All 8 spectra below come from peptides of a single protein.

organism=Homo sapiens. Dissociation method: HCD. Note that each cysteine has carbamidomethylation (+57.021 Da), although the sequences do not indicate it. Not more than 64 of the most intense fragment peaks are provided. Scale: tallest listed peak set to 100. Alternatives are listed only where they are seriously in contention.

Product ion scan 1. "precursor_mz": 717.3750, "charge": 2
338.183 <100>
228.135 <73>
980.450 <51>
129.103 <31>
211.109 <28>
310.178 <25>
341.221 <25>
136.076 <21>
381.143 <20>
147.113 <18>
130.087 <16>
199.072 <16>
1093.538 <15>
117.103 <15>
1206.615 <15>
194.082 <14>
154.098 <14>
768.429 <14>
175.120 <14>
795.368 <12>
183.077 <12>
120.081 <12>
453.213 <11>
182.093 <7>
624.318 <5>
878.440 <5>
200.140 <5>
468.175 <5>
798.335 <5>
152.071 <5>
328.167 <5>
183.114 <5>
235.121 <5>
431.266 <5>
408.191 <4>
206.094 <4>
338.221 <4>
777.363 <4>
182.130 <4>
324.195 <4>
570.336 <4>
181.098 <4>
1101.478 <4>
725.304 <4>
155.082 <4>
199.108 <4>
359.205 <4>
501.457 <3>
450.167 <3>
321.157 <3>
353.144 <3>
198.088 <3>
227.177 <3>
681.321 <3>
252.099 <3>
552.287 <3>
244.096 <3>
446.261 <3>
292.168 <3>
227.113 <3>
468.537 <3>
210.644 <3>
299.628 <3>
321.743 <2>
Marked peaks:
ion	m/z
y2	338.18
b2	228.14
y8	980.45
b2-NH3	211.11
b3	341.22
Y immonium	136.08
y9	1093.54
y10	1206.62
y1	175.12
y6	795.37
y3	453.21
a2	200.14
y6-H2O	777.36
b3-NH3	324.20
y2-NH3	321.16
int. LL	227.18
y5	681.32
y4	552.29
int. NE	244.10
Top hit: VQLLGQNEVDYR
Chance of being right: 99%

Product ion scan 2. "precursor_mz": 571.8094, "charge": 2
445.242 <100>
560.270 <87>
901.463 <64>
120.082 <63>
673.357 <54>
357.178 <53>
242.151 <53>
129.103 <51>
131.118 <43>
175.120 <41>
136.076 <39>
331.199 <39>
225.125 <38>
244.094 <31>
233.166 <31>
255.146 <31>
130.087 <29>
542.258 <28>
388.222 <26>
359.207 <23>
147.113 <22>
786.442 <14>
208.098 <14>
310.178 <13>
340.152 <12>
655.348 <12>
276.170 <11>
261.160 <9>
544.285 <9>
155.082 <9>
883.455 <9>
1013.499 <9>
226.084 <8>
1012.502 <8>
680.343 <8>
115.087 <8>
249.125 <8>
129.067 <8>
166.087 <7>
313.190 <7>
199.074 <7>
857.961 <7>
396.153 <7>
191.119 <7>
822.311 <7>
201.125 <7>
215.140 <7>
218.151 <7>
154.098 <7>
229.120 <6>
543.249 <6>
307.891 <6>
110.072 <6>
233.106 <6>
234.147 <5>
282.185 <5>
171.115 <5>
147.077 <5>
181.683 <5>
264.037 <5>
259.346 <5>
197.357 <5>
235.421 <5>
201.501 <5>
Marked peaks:
ion	m/z
y5	445.24
y6	560.27
y9	901.46
y7	673.36
b3	357.18
b2	242.15
y1-H2O	129.10
y3	331.20
b2-NH3	225.13
int. QD	244.09
y1-NH3	130.09
y6-H2O	542.26
y4	388.22
y1	147.11
y8	786.44
b3-NH3	340.15
y7-H2O	655.35
int. GP	155.08
y9-H2O	883.46
y10-NH3 iso1	1013.50
y10-NH3	1012.50
y3-H2O	313.19
int. DI-CO	201.13
int. DI	229.12
y6-NH3	543.25
y2	234.15
Top hit: IQDILN[+0.9840]GGPSK
Chance of being right: 99%

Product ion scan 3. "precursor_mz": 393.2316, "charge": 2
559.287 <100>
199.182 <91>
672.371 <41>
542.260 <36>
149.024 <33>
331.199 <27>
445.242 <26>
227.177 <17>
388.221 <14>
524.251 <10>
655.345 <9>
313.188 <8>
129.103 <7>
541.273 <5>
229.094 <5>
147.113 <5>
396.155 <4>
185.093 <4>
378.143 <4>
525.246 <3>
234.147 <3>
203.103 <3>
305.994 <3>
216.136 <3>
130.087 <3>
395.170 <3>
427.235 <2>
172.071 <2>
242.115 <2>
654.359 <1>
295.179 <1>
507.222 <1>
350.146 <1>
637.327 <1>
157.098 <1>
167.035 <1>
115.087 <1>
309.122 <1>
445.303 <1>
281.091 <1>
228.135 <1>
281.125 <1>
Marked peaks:
ion	m/z
y6	559.29
a2	199.18
y7	672.37
y6-NH3	542.26
y3	331.20
y5	445.24
b2	227.18
y4	388.22
y7-NH3	655.35
y3-H2O	313.19
y1-H2O	129.10
y6-H2O	541.27
int. NGG	229.09
y1	147.11
int. PS	185.09
y2	234.15
y2-H2O	216.14
y1-NH3	130.09
y5-H2O	427.24
int. NG	172.07
int. GPS	242.12
y7-H2O	654.36
int. PS-CO	157.10
int. LN	228.14
Top hit: ILNGGPSK
Chance of being right: 99%

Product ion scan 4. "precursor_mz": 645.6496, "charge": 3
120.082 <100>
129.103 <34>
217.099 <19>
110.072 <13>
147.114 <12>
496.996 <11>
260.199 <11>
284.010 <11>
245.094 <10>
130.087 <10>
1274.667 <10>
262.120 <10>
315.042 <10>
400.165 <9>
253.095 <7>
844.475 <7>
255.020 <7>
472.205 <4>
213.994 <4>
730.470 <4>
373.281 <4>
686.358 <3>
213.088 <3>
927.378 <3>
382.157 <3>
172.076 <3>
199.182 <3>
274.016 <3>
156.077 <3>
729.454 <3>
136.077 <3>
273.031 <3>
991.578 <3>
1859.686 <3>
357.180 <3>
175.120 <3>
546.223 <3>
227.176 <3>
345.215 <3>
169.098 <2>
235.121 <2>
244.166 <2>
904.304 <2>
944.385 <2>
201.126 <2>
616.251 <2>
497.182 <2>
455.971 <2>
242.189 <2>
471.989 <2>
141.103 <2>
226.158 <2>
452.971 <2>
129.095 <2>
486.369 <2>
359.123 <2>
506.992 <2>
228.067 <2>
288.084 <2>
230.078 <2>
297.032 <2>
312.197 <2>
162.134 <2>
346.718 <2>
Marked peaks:
ion	m/z
F immonium	120.08
y1-H2O	129.10
H immonium	110.07
y1	147.11
y2	260.20
b2-NH3	245.09
y1-NH3	130.09
y11	1274.67
b2	262.12
int. FDH	400.17
int. DH	253.10
y7	844.48
int. DNEL	472.21
y3	373.28
int. PD	213.09
b8-NH3	927.38
int. LI-CO	199.18
y6	729.45
int. NEL	357.18
int. PDAFD	546.22
int. LI	227.18
int. HP	235.12
b8	944.39
y2-H2O	242.19
y4	486.37
int. DNE	359.12
int. DN	230.08
Top hit: FNFDHPDAFDNELILK
Chance of being right: 99%

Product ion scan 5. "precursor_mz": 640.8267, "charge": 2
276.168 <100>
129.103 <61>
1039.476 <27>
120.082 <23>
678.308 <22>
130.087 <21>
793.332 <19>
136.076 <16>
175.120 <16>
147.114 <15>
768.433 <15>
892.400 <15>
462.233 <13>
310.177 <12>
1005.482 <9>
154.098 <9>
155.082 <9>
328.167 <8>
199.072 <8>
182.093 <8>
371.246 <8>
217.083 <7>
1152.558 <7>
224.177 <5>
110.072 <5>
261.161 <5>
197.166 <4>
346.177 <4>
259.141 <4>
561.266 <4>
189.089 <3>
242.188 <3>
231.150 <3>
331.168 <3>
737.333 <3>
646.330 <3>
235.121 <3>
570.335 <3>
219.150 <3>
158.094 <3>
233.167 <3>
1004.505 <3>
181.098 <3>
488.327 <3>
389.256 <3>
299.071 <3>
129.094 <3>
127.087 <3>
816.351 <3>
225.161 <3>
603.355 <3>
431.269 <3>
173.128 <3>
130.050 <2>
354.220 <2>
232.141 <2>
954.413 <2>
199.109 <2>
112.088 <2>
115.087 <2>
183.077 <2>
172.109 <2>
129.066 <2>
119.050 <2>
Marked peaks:
ion	m/z
y2	276.17
y9	1039.48
F immonium	120.08
y6	678.31
y7	793.33
y1	175.12
y8	892.40
y4	462.23
b9	1005.48
int. DT-H2O	199.07
b3-H2O	371.25
int. DT	217.08
y10	1152.56
b2-H2O	224.18
int. LF	261.16
y2-NH3	259.14
int. DT-CO	189.09
b2	242.19
y1-NH3	158.09
int. LF-CO	233.17
b4	488.33
b3	389.26
b2-NH3	225.16
b5	603.36
R-NH3 immonium	112.09
Top hit: KLFVDTDADTR
Chance of being right: 90%

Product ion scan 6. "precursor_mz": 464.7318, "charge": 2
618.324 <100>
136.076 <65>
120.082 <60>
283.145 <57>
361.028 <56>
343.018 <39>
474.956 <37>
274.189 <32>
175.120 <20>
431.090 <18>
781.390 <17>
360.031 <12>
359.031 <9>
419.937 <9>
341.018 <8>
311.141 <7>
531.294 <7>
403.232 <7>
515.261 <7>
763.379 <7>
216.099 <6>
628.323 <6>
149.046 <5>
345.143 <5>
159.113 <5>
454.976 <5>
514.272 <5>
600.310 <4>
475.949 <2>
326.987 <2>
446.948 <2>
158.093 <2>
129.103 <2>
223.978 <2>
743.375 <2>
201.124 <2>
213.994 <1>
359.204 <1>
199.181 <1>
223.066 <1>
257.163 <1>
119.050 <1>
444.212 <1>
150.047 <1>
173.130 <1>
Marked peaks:
ion	m/z
y5	618.32
Y immonium	136.08
F immonium	120.08
a2	283.15
y2	274.19
y1	175.12
y6	781.39
b2	311.14
y4	531.29
y3	403.23
y6-H2O	763.38
int. SQ	216.10
int. SQE	345.14
y5-H2O	600.31
y1-NH3	158.09
y2-NH3	257.16
int. SQEV	444.21
Top hit: FYSQEVR
Chance of being right: 99%

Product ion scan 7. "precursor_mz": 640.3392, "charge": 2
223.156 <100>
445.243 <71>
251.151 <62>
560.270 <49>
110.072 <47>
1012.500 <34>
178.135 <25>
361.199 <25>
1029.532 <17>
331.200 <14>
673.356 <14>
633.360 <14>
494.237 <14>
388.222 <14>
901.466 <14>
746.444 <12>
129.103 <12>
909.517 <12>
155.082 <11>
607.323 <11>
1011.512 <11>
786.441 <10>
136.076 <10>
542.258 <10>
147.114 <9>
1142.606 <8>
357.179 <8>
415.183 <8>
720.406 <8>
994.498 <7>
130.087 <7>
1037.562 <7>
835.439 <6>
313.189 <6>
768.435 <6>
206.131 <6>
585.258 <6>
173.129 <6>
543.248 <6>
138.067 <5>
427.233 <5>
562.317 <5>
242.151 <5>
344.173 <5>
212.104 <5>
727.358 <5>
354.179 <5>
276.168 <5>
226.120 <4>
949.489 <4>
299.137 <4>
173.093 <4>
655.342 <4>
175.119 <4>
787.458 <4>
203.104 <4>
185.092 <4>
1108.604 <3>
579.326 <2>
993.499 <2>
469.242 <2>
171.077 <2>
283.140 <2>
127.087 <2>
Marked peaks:
ion	m/z
a2	223.16
y5	445.24
b2	251.15
y6	560.27
H immonium	110.07
y10-NH3	1012.50
b3-H2O	361.20
y10	1029.53
y3	331.20
y7	673.36
b4	494.24
y4	388.22
y9	901.47
y1-H2O	129.10
int. GP	155.08
b5	607.32
y10-H2O	1011.51
y8	786.44
y6-H2O	542.26
y1	147.11
y11	1142.61
int. IQD	357.18
b6	720.41
y1-NH3	130.09
b7	835.44
y3-H2O	313.19
y8-H2O	768.44
y6-NH3	543.25
y5-H2O	427.23
int. IQ	242.15
int. GGP	212.10
b9	949.49
int. GGPS	299.14
y7-H2O	655.34
int. PS	185.09
a5	579.33
int. GP-CO	127.09
Top hit: HIQDILN[+0.9840]GGPSK
Chance of being right: 99%

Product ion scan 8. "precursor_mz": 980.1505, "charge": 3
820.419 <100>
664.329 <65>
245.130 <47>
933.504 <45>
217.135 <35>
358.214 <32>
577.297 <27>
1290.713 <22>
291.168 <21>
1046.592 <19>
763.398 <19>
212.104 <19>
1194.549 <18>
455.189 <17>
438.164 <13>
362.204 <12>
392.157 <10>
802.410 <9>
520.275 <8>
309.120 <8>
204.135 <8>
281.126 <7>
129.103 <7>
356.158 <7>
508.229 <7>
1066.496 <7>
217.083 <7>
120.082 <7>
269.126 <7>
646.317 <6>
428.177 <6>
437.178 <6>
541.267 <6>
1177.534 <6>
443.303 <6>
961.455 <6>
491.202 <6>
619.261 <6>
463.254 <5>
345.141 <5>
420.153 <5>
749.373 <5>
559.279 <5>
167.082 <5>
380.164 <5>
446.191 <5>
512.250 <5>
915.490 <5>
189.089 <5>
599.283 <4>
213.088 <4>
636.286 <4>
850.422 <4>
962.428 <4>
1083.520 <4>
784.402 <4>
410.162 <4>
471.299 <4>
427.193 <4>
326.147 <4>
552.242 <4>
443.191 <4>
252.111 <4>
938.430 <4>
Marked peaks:
ion	m/z
y10	820.42
y8	664.33
int. PF	245.13
y11	933.50
int. PF-CO	217.14
int. PFL	358.21
y7	577.30
y14	1290.71
y3	291.17
y12	1046.59
y9	763.40
int. PN	212.10
b10	1194.55
int. PNGGE	455.19
y4	362.20
y10-H2O	802.41
y6	520.28
y2	204.14
y1-H2O	129.10
int. QNHQ	508.23
b9	1066.50
b2	217.08
F immonium	120.08
int. PNG	269.13
b4-H2O	428.18
b5-H2O	541.27
b10-NH3	1177.53
y5	463.25
b3	345.14
b5	559.28
b4	446.19
y11-H2O	915.49
a2	189.09
int. PFLI	471.30
int. PNGG	326.15
int. PNGGEP	552.24
int. NH	252.11
b8	938.43
Top hit: SEQTLQNHQQPNGGEPFLIGVSGGTASGK
Chance of being right: 99%

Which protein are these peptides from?
Uridine-cytidine kinase 2 (UCK2, Q9BZX2).

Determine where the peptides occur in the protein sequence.
SEQTLQNHQQPNGGEPFLIGVSGGTASGK (5-33), VQLLGQNEVDYR (41-52), FNFDHPDAFDNELILK (81-96), FYSQEVR (140-146), KLFVDTDADTR (152-162), HIQDILNGGPSK (224-235), IQDILNGGPSK (225-235), ILNGGPSK (228-235).

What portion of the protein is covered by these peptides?
Coverage: 87 of 261 residues, 33%.